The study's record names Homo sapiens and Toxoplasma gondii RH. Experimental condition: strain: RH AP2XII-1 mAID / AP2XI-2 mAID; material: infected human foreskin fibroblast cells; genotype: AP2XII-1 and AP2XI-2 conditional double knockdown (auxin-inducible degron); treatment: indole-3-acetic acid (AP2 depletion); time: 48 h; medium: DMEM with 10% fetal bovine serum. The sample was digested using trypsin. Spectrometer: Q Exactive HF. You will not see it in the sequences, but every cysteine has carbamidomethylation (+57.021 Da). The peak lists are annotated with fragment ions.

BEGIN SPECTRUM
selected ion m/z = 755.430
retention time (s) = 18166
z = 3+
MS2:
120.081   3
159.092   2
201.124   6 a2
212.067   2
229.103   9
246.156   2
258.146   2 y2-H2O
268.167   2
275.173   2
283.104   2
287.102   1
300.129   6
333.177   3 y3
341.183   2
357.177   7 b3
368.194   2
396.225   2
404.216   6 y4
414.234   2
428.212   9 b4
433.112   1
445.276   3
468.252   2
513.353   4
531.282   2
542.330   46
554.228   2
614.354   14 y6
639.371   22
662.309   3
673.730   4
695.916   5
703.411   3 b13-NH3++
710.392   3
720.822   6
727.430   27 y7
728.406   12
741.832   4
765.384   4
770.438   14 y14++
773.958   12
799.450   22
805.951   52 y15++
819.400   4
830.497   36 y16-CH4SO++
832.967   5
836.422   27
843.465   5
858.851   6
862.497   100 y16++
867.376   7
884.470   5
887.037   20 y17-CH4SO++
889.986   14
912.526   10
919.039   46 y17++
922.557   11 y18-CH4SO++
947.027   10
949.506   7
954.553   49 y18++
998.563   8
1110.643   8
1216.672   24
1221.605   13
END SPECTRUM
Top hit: DLQALLAARPM[Oxidation]LLDLPLAGEK
Confidence in the match: highly likely
PTMs: oxidation on M11
Chemical formula: C101H174N26O30S
Theoretical neutral mass: 2263.2610 Da
Matched intensity: 54%
Cleavages seen: 9 of 20
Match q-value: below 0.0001
Source protein: M16 family peptidase, putative (BN1205_031390, B9QNA3)
Position in protein: 980-1000
Organism: Toxoplasma gondii
Neutral mass: 2263.268 Da
Stretches of unproven order: D1-Q3, A8-D14, P16-L17, G19-K21